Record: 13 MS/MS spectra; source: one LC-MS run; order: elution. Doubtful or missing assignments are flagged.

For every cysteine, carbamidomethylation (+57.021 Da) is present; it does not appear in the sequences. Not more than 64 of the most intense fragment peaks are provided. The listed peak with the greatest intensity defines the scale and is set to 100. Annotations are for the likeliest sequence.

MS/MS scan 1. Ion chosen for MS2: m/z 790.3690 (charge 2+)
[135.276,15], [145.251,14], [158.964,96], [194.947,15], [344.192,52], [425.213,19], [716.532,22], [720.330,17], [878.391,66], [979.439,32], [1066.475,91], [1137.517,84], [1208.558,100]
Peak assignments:
mz,ion
720.33,y8
878.39,y10
979.44,y11
1066.48,y12
1137.52,y13
1208.56,y14
425.21,b6-H2O
Sequence: AGSGVAASTSASAASGGDR
Probability correct: 90%
Elemental formula: C60H102N22O28
Calculated mass: 1578.7234 Da
Matched intensity: 66%
Cleavages seen: 6 of 18
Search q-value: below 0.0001
Protein match: Uncharacterized protein (CHLRE_16g684900v5, A0A2K3CUT5)
Precursor neutral mass: 1578.723 Da

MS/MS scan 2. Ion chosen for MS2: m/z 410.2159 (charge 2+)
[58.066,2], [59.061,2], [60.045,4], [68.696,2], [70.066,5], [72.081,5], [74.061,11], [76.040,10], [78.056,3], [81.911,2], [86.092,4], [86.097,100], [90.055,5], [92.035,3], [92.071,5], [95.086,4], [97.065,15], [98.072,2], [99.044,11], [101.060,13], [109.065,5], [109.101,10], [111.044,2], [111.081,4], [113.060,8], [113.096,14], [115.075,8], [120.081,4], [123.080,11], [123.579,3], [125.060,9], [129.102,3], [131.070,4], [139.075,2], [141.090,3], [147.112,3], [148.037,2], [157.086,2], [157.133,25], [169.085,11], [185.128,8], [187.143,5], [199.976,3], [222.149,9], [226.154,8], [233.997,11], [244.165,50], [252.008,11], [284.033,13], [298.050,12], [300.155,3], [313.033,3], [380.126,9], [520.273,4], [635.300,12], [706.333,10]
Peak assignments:
mz,ion
147.11,y1
244.17,y2
520.27,y4
635.30,y5
706.33,y6
185.13,b2
300.16,b3
129.10,y1-H2O
226.15,y2-H2O
157.13,a2
70.07,Imm-P
86.10,Imm-L/I
120.08,Imm-F
Sequence: LADFEPK
Probability correct: 99%
Elemental formula: C38H58N8O12
Calculated mass: 818.4174 Da
Matched intensity: 46%
Cleavages seen: 5 of 6
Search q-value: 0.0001
Protein match: tRNA dimethylallyltransferase (CHLRE_17g717350v5, A0A2K3CQ21)
Precursor neutral mass: 818.417 Da

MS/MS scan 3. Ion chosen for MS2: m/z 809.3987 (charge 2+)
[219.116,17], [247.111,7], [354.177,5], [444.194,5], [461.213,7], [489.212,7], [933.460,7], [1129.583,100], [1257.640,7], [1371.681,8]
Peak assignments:
mz,ion
933.46,y8
1129.58,y10
1257.64,y12
1371.68,y13
247.11,b2
489.21,b5
354.18,b4-CH4SO
219.12,a2
Sequence: M(ox)VNGAPVTVQAEETR
Probability correct: 90%
Elemental formula: C66H112N20O25S
Calculated mass: 1616.7828 Da
Matched intensity: 93%
Cleavages seen: 4 of 14
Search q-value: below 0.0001
Protein match: Calcium/calmodulin-dependent protein kinase II association-domain domain-containing protein (CHLRE_07g327350v5, A0A2K3DJN8)
Precursor neutral mass: 1616.783 Da

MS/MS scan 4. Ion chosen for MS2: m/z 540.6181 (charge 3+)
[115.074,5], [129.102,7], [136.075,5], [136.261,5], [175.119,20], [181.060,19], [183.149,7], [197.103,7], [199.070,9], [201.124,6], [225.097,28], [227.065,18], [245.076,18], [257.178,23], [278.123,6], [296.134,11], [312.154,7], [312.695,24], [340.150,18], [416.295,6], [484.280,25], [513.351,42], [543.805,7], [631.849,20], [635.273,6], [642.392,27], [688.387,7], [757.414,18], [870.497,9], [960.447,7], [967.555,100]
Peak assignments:
mz,ion
175.12,y1
416.30,y3
513.35,y4
257.18,y4++
642.39,y5
757.41,y6
870.50,y7
967.56,y8
484.28,y8++
631.85,y11++
688.39,y12++
245.08,b2
312.70,y5-H2O++
543.81,y9-H2O++
227.07,b2-H2O
340.15,b3-H2O
635.27,b6-H2O
960.45,b9-H2O
197.10,internal SH-CO
225.10,internal SH
278.12,internal ASH-H2O
296.13,internal ASH
Sequence: EDLASHPLDEPLKR
Probability correct: 99%
Elemental formula: C70H114N20O24
Calculated mass: 1618.8315 Da
Matched intensity: 87%
Cleavages seen: 9 of 13
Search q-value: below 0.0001
Protein match: Uncharacterized protein (CHLRE_01g038850v5, A0A2K3E781)
Precursor neutral mass: 1618.832 Da

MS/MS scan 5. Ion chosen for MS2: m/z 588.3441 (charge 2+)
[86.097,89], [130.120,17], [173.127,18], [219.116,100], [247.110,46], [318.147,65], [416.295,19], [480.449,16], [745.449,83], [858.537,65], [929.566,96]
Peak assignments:
mz,ion
416.30,y3
745.45,y6
858.54,y7
929.57,y8
247.11,b2
318.15,b3
219.12,a2
86.10,Imm-L/I
Sequence: M(ox)VAIVTELRK
Probability correct: 90%
Elemental formula: C51H94N14O15S
Calculated mass: 1174.6744 Da
Matched intensity: 92%
Cleavages seen: 4 of 9
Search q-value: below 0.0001
Protein match: 3-phosphoshikimate 1-carboxyvinyltransferase (CHLRE_03g181300v5, A8JH48)
Precursor neutral mass: 1174.674 Da

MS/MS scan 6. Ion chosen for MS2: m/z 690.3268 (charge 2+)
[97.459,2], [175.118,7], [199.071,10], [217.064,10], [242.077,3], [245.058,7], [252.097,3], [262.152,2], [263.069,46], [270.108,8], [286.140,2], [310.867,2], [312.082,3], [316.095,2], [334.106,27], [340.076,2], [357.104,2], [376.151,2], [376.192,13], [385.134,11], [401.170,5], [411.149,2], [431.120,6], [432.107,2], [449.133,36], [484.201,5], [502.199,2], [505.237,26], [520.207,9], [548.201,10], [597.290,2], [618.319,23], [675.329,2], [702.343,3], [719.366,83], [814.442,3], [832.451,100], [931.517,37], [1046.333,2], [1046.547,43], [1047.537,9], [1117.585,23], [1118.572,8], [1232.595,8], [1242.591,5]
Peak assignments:
mz,ion
175.12,y1
262.15,y2
376.19,y3
505.24,y4
618.32,y5
719.37,y6
832.45,y7
931.52,y8
1046.55,y9
1117.59,y10
263.07,b2
334.11,b3
449.13,b4
548.20,b5
702.34,y6-NH3
814.44,y7-H2O
199.07,b2-CH4SO
245.06,b2-H2O
270.11,b3-CH4SO
316.10,b3-H2O
385.13,b4-CH4SO
431.12,b4-H2O
484.20,b5-CH4SO
597.29,b6-CH4SO
520.21,a5
286.14,internal ADV
Sequence: M(ox)DADVLTIENSR
Probability correct: 99%
Elemental formula: C55H94N16O23S
Calculated mass: 1378.6398 Da
Matched intensity: 88%
Cleavages seen: 10 of 11
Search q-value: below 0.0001
Precursor neutral mass: 1378.639 Da

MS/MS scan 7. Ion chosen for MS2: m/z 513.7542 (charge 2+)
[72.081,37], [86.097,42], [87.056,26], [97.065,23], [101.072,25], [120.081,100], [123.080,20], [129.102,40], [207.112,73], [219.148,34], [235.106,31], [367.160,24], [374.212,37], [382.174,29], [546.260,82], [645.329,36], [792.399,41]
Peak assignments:
mz,ion
374.21,y4
546.26,y6
645.33,y7
792.40,y8
235.11,b2
382.17,b3
207.11,a2
72.08,Imm-V
120.08,Imm-F
Sequence: SFFVGDAAGR
Probability correct: 90%
Elemental formula: C46H67N13O14
Calculated mass: 1025.4930 Da
Matched intensity: 67%
Cleavages seen: 4 of 9
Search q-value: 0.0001
Protein match: Crossover junction endonuclease MUS81-like HHH domain-containing protein (CHLRE_09g388726v5, A0A2K3DDZ0)
Precursor neutral mass: 1025.494 Da

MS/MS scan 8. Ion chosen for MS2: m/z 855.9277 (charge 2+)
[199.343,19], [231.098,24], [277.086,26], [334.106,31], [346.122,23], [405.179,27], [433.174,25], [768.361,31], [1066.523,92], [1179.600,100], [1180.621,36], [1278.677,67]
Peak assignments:
mz,ion
768.36,y7
1066.52,y10
1179.60,y11
1278.68,y12
277.09,b2
334.11,b3
433.17,b4
405.18,a4
Sequence: M(ox)EGVVLGLQSGSYAQR
Probability correct: 90%
Elemental formula: C72H119N21O25S
Calculated mass: 1709.8407 Da
Matched intensity: 80%
Cleavages seen: 6 of 15
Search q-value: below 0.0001
Protein match: Uncharacterized protein (CHLRE_08g372000v5, A0A2K3DH99)
Precursor neutral mass: 1709.841 Da

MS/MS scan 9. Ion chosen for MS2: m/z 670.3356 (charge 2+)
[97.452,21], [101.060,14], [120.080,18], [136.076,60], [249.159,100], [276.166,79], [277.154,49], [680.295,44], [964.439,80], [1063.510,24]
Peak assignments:
mz,ion
964.44,y8
1063.51,y9
277.15,b2
249.16,a2
136.08,Imm-Y
Sequence: IYVYENLPPTM
Probability correct: 60%
Precursor neutral mass: 1338.657 Da

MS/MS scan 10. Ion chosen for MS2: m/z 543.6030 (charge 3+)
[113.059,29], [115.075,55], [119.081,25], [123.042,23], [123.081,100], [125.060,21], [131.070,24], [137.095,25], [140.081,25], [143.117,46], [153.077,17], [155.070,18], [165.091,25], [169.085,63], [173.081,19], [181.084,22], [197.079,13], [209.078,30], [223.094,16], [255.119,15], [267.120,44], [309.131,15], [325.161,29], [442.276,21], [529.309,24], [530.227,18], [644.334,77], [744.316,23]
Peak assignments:
mz,ion
442.28,y4
529.31,y5
644.33,y6
530.23,b5
744.32,b7
Sequence: DPGM(ox)LDVAGLDSAVPR
Probability correct: 90%
Elemental formula: C68H113N19O25S
Calculated mass: 1627.7876 Da
Matched intensity: 19%
Cleavages seen: 5 of 15
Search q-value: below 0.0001
Precursor neutral mass: 1627.787 Da

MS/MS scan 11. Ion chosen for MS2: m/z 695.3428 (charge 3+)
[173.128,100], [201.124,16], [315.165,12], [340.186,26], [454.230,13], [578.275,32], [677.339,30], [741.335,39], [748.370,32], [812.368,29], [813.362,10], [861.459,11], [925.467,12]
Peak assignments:
mz,ion
578.28,y4
741.34,y5
812.37,y6
925.47,y7
201.12,b2
315.17,b3
677.34,y5-CH4SO
748.37,y6-CH4SO
861.46,y7-CH4SO
173.13,a2
340.19,internal PLE
454.23,internal NPLE
Sequence: SINPLELAM(ox)SSLAYM(ox)QQR
Probability correct: 90%
Elemental formula: C88H146N24O30S2
Calculated mass: 2083.0078 Da
Matched intensity: 97%
Cleavages seen: 6 of 17
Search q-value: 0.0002
Protein match: Peptidase M20 dimerisation domain-containing protein (CHLRE_02g105500v5, A8I459)
Precursor neutral mass: 2083.007 Da

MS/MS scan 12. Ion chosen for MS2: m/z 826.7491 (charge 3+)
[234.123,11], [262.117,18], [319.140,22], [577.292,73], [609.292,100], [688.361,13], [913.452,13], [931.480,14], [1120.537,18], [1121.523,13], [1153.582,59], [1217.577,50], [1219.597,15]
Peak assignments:
mz,ion
1217.58,y11
609.29,y11++
262.12,b2
319.14,b3
688.36,y6-CH4SO
1153.58,y11-CH4SO
577.29,y11-CH4SO++
234.12,a2
Sequence: NFGIGGDGVIFALPPVGDTDLTM(ox)R
Probability correct: 60%
Precursor neutral mass: 2477.225 Da

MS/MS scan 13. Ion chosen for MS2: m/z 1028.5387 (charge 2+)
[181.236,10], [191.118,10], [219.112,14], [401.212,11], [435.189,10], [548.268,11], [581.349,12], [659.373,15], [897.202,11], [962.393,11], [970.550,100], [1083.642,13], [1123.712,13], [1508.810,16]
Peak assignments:
mz,ion
659.37,y6
970.55,y9
1083.64,y10
1508.81,y13
219.11,b2
435.19,b4
548.27,b5
191.12,a2
Sequence: AFTDLFDYLPLTGLVENK
Probability correct: 90%
Elemental formula: C97H146N20O29
Calculated mass: 2055.0565 Da
Matched intensity: 74%
Cleavages seen: 6 of 17
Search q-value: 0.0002
Protein match: Serine/threonine-protein phosphatase (CHLRE_03g199983v5, A8JBP0)
Precursor neutral mass: 2055.063 Da

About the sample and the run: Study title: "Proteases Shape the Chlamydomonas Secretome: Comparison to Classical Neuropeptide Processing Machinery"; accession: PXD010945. Material from Chlamydomonas reinhardtii was analysed. Soluble mating secretome separated by SDS-PAGE, gel slices in-gel digested with trypsin; nanoUPLC C18 reversed-phase, 3-35% acetonitrile gradient, Orbitrap Fusion DDA; Mascot search. Protease for the digest: trypsin. Instrument for these spectra: Orbitrap Fusion.